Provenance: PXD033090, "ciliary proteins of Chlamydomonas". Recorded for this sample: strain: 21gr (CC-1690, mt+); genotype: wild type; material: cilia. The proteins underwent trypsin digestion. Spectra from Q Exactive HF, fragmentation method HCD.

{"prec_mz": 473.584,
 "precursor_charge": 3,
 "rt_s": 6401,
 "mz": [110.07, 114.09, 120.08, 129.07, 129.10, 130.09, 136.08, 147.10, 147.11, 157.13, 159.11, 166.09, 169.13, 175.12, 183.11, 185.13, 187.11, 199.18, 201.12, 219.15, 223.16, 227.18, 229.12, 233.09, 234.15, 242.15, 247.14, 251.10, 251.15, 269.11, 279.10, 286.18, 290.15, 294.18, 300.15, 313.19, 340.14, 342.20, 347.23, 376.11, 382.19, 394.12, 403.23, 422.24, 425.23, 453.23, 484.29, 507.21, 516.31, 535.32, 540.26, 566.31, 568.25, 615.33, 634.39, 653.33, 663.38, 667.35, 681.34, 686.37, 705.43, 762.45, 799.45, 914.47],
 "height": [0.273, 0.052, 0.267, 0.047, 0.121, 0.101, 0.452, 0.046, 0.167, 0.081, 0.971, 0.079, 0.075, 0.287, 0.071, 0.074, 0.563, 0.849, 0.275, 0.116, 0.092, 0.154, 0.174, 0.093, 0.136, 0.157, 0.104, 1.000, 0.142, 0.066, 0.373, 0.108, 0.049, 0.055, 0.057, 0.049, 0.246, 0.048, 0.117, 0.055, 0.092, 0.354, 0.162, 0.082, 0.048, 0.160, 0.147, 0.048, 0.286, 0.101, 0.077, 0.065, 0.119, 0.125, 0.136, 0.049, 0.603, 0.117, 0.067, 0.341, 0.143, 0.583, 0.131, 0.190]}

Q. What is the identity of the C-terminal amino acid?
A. Lysine, i.e. K.

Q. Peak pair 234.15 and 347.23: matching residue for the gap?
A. Delta = 113.08; match: leucine or isoleucine (L/I) (residue mass 113.08).

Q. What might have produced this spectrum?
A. LLDYDIAMHISK [99%]

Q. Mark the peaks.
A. y1 (147.11), y2 (234.15), y3 (347.23), y4 (484.29), y5 (615.33), y6 (686.37), y7 (799.45), y8 (914.47), y11 2+ (653.33), b2 (227.18), b3 (342.20), y1-H2O (129.10), y1-NH3 (130.09), a2 (199.18), internal-DIA (300.15), internal-AMH (340.14), internal-MHI (382.19), internal-DYD (394.12), internal-IAMH (453.23), internal-LDYD (507.21), imm(H) (110.07), imm(Y) (136.08)

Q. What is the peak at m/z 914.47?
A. m/z 914.47, ion y8, the last 8 residues (DIAMHISK), charge 1+.

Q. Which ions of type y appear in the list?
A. y1, y2, y3, y4, y5, y6, y7, y8 and y11.